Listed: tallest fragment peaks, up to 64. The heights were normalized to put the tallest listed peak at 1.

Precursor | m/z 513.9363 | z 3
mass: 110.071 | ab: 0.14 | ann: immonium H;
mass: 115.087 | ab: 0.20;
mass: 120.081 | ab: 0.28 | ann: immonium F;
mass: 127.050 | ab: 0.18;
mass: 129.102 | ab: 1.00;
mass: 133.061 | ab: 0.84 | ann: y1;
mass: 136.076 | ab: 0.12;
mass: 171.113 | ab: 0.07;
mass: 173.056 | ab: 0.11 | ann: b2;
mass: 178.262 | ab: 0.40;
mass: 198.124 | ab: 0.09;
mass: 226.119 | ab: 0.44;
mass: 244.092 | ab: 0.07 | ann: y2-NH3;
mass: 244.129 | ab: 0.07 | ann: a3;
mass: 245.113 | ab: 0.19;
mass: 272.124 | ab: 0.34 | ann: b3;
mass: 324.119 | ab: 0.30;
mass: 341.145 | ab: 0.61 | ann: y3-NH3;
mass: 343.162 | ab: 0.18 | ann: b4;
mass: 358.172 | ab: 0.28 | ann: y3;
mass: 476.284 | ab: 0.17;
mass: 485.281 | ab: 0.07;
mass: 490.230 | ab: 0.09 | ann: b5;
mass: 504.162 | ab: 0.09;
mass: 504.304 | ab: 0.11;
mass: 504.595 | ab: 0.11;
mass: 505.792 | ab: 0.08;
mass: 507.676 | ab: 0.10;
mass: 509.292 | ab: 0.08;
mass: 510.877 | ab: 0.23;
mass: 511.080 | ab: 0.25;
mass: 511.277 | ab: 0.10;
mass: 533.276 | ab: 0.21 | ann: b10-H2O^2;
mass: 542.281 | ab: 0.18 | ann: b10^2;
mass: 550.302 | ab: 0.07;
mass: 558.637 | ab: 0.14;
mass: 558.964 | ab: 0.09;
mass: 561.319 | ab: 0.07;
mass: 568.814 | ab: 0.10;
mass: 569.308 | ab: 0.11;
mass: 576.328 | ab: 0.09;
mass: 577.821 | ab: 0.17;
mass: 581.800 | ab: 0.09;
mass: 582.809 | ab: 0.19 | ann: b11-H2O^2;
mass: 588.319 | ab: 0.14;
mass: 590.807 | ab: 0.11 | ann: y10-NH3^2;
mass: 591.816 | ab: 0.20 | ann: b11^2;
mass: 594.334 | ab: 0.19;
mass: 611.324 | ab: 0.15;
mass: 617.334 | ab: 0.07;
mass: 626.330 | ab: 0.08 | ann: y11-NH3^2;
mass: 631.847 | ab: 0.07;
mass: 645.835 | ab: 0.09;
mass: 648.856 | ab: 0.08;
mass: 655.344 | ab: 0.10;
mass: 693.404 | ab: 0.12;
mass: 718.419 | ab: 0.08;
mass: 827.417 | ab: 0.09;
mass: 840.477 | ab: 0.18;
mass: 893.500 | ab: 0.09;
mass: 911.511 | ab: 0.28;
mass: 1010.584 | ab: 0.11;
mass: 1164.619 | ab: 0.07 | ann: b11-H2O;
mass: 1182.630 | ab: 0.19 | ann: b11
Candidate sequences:
#1 GDVAFVKHQTVPQN	99%
Chemical formula: C68H106N20O21 | Monoisotopic mass: 1538.7841 Da | Mass error: +1.9 ppm | Share of listed intensity explained: 37% | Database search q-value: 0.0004 | Protein: Serotransferrin (TF, P02787) | Organism: Homo sapiens

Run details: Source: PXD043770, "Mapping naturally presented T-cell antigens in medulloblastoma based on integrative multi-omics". Material from Homo sapiens was analysed. The sample: material: brain tumor tissue; clinical group: medulloblastoma; extract: HLA class II immunoprecipitation (Tü39 and L243). Measurement was carried out with no protease digestion. These are HCD spectra acquired on Orbitrap Fusion Lumos.